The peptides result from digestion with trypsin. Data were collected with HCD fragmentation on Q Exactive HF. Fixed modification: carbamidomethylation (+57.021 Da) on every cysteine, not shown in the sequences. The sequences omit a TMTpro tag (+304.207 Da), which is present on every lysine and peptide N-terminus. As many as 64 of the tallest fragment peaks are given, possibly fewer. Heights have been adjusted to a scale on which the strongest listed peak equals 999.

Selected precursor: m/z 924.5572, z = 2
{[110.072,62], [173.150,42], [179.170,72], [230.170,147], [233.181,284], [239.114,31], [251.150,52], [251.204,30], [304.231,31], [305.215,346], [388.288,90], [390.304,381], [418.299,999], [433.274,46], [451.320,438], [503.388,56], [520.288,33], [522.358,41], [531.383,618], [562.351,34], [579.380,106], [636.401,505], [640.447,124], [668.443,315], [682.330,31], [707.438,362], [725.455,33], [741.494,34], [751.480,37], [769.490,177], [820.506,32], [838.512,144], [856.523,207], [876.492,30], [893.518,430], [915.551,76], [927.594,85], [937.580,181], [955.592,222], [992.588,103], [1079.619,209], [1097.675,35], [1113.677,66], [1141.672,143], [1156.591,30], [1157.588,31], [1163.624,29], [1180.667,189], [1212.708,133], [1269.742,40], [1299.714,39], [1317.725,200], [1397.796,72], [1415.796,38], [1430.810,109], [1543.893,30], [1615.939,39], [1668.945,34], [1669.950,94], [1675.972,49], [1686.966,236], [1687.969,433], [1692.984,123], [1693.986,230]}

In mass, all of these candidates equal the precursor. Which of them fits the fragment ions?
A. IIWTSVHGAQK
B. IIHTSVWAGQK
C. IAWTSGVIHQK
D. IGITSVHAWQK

It's B: IIHTSVWAGQK. Matches among the b and y ions: 10 for A, 19 for B, 6 for C and 6 for D.

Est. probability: 99%
Peak identities: 451.320 [y1+]; 579.380 [y2+]; 636.401 [y3+]; 707.438 [y4+]; 893.518 [y5+]; 992.588 [y6+]; 1079.619 [y7+]; 1180.667 [y8+]; 1317.725 [y9+]; 1430.810 [y10+]; 418.299 [b1+]; 531.383 [b2+]; 668.443 [b3+]; 769.490 [b4+]; 856.523 [b5+]; 955.592 [b6+]; 1141.672 [b7+]; 1212.708 [b8+]; 1397.796 [b10+]; 562.351 [y2-NH3+]; 876.492 [y5-NH3+]; 1299.714 [y9-H2O+]; 751.480 [b4-H2O+]; 838.512 [b5-H2O+]; 937.580 [b6-H2O+]; 390.304 [a1+]; 503.388 [a2+]; 640.447 [a3+]; 741.494 [a4+]; 927.594 [a6+]; 1113.677 [a7+]; 915.551 [precursor-H2O++]; 239.114 [int. HT]; 251.150 [int. IH]; 110.072 [imm. H]; 305.215 [intact tag]